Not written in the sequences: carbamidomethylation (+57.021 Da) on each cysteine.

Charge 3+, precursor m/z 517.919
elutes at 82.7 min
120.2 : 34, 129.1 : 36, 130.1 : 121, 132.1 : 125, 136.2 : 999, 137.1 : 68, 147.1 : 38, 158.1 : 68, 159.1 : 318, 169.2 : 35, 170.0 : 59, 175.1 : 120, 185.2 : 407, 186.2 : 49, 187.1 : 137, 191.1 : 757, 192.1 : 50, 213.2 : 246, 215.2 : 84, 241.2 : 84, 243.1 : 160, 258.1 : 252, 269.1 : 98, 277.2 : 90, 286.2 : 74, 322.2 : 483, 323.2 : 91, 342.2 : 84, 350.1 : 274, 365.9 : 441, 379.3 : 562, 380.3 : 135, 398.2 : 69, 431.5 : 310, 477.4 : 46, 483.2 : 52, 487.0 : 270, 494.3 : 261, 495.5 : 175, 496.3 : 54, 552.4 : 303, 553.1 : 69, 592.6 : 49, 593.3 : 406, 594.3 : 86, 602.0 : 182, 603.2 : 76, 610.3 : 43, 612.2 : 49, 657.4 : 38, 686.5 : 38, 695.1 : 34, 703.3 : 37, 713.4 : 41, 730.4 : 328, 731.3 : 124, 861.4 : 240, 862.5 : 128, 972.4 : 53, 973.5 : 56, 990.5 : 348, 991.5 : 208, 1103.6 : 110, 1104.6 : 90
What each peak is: 175.1: y1 +R; 322.2: y2 +F; 379.3: y3 +G; 494.3: y4 +D; 593.3: y5 +V; 730.4: y6 +H; 365.9: y6^2; 861.4: y7 +M; 431.5: y7^2; 990.5: y8 +E; 1103.6: y9 +I; 552.4: y9^2; 602.0: y10^2 +V; 695.1: y11^2 +W; 350.1: b2 +YW; 158.1: y1-NH3; 713.4: y6-NH3; 972.4: y8-H2O; 973.5: y8-NH3; 487.0: y8-H2O^2; 120.2: imm(F); 136.2: imm(Y); 159.1: imm(W); 380.3: y3 iso1; 594.3: y5 iso1; 731.3: y6 iso1; 862.5: y7 iso1; 991.5: y8 iso1; 1104.6: y9 iso1
Match: YWVIEMHVDGFR - 99%
Modifications: none
Bond coverage: 11 of 11
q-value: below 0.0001
From protein: Glycogen debranching enzyme GlgX (glgX, I7GFV2)
Location: 334-345
Species: Mycolicibacterium smegmatis

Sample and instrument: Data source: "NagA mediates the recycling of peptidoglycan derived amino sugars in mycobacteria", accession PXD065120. Source organism: Mycolicibacterium smegmatis. Sample details: material: whole cells; medium: Middlebrook 7H9; time: mid-exponential phase (OD600 0.8); genotype: wild type. Enzyme used for proteolysis: trypsin. Which instrument? Orbitrap Fusion. Low-resolution MS/MS; allow 0.5 m/z on fragment masses.